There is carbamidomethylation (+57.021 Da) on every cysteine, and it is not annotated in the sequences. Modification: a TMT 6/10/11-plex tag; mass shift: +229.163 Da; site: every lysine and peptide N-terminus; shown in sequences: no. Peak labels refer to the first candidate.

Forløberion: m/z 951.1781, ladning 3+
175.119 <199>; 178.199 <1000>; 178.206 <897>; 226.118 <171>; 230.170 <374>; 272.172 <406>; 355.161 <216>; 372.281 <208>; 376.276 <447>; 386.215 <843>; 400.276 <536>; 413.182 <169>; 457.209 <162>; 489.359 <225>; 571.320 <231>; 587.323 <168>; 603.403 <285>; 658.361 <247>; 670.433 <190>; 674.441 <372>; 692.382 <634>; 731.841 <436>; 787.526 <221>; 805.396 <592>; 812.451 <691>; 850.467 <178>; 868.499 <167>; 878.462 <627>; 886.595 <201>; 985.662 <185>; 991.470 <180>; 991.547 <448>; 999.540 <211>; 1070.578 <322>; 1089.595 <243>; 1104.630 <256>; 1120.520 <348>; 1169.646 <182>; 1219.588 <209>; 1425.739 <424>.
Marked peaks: 376.276 (y1), 489.359 (y2), 603.403 (y3), 674.441 (y4), 787.526 (y5), 886.595 (y6), 985.662 (y7), 587.323 (b3), 658.361 (b4), 805.396 (b5), 991.470 (b6), 1120.520 (b7), 1219.588 (b8), 230.170 (tag ion)
Peptide: EDIAM(+15.99)WEVNEAFSVVVLANIK (confident)
Modifications: oxidation on M5
Chemical formula: C124[13C]8H209N27[15N]2O38S
Mass error: -4.2 ppm
Share of listed intensity explained: 29%
Backbone bonds with an ion: 13 of 20
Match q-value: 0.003
From protein: Acetyl-CoA acetyltransferase, mitochondrial (Acat1, Q8QZT1)
Taxon: Mus musculus
Observed mass: 2850.512 Da
Residues the ladder does not order: E1-I3, N9-V14

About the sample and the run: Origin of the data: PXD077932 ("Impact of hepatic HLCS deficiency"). Taxon: Mus musculus. Conditions of this sample: run type: fraction series; material: liver; genotype: Hlcs floxed; time: 24 h fasted; tmt mix: eGFP-injected control and iCre-injected Hlcs liver knockout; fraction: 10. Cleaved with trypsin. Acquisition: HCD on Orbitrap Fusion Lumos.